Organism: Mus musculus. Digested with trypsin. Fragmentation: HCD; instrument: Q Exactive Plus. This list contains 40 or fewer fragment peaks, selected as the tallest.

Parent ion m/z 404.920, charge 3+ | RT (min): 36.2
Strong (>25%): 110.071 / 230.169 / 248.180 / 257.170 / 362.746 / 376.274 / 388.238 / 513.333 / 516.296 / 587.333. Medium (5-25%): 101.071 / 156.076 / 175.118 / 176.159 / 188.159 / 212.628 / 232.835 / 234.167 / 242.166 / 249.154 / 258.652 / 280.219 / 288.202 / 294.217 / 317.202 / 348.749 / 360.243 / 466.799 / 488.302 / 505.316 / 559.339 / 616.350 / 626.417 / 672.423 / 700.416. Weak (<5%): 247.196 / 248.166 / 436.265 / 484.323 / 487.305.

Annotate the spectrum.
376.274 y1 +K[TMT6plex] | 513.333 y2 +H | 257.170 y2++ | 626.417 y3 +I | 317.202 b1 +[TMT6plex]-S | 388.238 b2 +A | 516.296 b3 +Q | 587.333 b4 +A | 700.416 b5 +I | 360.243 a2 | 488.302 a3 | 559.339 a4 | 672.423 a5 | 101.071 Imm-Q | 110.071 Imm-H | 230.169 intact tag

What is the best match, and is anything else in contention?
[TMT6plex]-SAQAIHK[TMT6plex] (confident)